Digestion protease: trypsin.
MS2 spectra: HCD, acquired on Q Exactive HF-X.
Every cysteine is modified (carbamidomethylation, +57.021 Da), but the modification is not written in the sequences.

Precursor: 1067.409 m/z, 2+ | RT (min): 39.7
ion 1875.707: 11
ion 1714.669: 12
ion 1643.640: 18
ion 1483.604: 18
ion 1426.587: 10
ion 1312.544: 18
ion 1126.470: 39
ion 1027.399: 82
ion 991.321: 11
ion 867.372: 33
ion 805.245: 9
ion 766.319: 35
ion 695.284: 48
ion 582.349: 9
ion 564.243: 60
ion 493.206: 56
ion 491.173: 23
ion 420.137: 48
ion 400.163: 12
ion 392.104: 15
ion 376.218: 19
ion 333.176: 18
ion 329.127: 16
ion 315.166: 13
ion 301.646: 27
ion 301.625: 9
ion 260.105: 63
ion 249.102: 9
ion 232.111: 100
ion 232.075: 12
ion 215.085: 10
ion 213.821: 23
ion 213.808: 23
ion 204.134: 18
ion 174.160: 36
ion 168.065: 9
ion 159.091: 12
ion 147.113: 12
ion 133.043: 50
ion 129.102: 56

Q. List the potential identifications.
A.
- CVCACGNWVCTAMACEGK (99%)

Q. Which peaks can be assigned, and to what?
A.
129.102  y1-H2O
133.043  a1
147.113  y1
159.091  imm(W)
204.134  y2
232.075  internal CA
232.111  a2
260.105  b2
315.166  y3-H2O
333.176  y3
392.104  internal CAC
420.137  b3
491.173  b4
493.206  y4
564.243  y5
695.284  y6
766.319  y7
805.245  b7-NH3
867.372  y8
991.321  b8-NH3
1027.399  y9
1126.470  y10
1312.544  y11
1426.587  y12
1483.604  y13
1643.640  y14
1714.669  y15

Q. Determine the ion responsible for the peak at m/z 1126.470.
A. m/z 1126.470 is labelled y10, which refers to the last 10 residues (VCTAMACEGK), charge 1+.

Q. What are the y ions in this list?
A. y1, y2, y3, y4, y5, y6, y7, y8, y9, y10, y11, y12, y13, y14 and y15.

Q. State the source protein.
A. Follistatin-related protein 1 (xFRP, Q7ZY42), residues 253 to 270; number of other genes with the same peptide: 1.

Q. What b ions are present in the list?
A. b2, b3 and b4.